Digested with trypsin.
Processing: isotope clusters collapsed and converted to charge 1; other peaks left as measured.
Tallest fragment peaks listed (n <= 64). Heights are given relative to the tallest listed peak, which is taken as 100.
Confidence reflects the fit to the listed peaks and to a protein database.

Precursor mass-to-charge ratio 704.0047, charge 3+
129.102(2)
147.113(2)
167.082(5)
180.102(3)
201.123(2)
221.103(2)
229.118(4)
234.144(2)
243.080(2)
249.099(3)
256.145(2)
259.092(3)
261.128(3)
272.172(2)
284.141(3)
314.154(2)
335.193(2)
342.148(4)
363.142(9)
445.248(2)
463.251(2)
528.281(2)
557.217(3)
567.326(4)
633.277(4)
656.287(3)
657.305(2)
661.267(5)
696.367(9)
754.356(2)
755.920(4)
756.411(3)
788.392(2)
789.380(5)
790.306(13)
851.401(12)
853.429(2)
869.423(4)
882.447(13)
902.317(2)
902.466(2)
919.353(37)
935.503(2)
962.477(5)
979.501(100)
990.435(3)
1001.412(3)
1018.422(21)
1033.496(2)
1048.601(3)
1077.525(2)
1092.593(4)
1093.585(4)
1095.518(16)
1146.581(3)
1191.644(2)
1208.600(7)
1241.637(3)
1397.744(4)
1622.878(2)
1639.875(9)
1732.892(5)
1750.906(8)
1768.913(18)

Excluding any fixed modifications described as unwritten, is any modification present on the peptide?
Yep: cyclisation to pyroglutamate on the N-terminus.

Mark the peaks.
147.113 y1, 567.326 y4, 696.367 y5, 882.447 y6, 979.501 y7, 1092.593 y8, 1191.644 y9, 249.099 b2, 363.142 b3, 661.267 b6, 790.306 b7, 919.353 b8, 1018.422 b9, 129.102 y1-H2O, 962.477 y7-NH3, 902.317 b8-NH3, 221.103 a2, 633.277 a6, 201.123 int EV-CO, 229.118 int EV, 256.145 int PW-CO, 259.092 int EE, 284.141 int PW, 557.217 int PSNEE, 656.287 int PSNEEV

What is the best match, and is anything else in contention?
(-17.03)-QHNPSNEEVIPWETYRK, very strong, 99%

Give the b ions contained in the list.
b2, b3, b6, b7, b8 and b9.

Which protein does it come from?
Reticulocalbin-3 (LOC113508566, A0A7E5X2Q6, Trichoplusia ni), residues 114 to 130.